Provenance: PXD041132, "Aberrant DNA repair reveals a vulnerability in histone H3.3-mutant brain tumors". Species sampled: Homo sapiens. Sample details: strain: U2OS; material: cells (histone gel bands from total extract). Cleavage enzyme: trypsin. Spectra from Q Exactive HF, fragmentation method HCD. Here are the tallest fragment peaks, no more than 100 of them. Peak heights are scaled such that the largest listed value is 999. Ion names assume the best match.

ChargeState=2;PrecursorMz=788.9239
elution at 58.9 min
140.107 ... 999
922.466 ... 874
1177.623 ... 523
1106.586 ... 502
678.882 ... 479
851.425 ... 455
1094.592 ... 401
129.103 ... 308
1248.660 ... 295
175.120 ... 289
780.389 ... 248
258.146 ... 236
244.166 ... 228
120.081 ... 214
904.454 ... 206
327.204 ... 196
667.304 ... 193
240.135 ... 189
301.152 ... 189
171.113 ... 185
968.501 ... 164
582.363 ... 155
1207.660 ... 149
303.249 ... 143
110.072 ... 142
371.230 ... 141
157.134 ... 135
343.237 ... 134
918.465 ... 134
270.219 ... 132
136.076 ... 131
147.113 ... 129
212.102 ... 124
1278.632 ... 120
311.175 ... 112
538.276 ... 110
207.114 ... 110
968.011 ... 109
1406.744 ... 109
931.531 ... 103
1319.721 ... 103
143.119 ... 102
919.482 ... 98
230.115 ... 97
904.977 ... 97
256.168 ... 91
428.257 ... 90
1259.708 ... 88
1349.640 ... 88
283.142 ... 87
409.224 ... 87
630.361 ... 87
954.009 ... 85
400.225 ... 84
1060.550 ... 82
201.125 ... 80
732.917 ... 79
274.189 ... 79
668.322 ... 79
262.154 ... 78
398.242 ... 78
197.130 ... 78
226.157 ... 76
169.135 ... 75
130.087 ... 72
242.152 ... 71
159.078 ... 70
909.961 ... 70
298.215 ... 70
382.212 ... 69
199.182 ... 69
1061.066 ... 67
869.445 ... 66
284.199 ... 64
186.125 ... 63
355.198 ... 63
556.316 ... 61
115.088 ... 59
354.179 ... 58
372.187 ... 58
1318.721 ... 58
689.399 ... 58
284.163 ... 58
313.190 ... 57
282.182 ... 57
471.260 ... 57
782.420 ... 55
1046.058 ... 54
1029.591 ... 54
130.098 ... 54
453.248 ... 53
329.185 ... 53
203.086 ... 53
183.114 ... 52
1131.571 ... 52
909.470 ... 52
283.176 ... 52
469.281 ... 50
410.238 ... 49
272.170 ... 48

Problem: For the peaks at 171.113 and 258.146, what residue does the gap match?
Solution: Gap: 87.033 | Match: serine (S) | Residue mass: 87.032

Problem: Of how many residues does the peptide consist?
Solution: The peptide is 15 residues long.

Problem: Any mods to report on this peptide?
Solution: Yes, propionylation on K7.

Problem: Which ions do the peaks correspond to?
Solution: {"y1 +R": 175.120, "y2 +S": 262.154, "y3 +F": 409.224, "y5 +EE": 667.304, "y6 +L": 780.389, "y7 +A": 851.425, "y8 +A": 922.466, "y9 +K(prop)": 1106.586, "y10 +A": 1177.623, "y11 +A": 1248.660, "y12 +A": 1319.721, "y13 +S": 1406.744, "b2 +VA": 171.113, "b3 +S": 258.146, "b4 +A": 329.185, "b5 +A": 400.225, "b6 +A": 471.260, "y8-H2O": 904.454, "b3-H2O": 240.135, "b4-H2O": 311.175, "b5-H2O": 382.212, "b6-H2O": 453.248, "b8-NH3^2+": 355.198, "a2": 143.119, "internal ASA-H2O": 212.102, "internal ASA": 230.115, "internal AAL": 256.168, "internal ASAA": 301.152, "internal AAK(prop)": 327.204, "internal AAAK(prop)": 398.242, "immonium F": 120.081}

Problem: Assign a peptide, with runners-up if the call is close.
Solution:
#1 VASAAAK(prop)AALEEFSR: probable

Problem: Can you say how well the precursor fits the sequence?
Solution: Calculation gives m/z 788.9201, hence an error of +4.8 ppm.

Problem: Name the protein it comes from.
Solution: SWI/SNF complex subunit SMARCC1 (SMARCC1, Q92922), residues 710 to 724.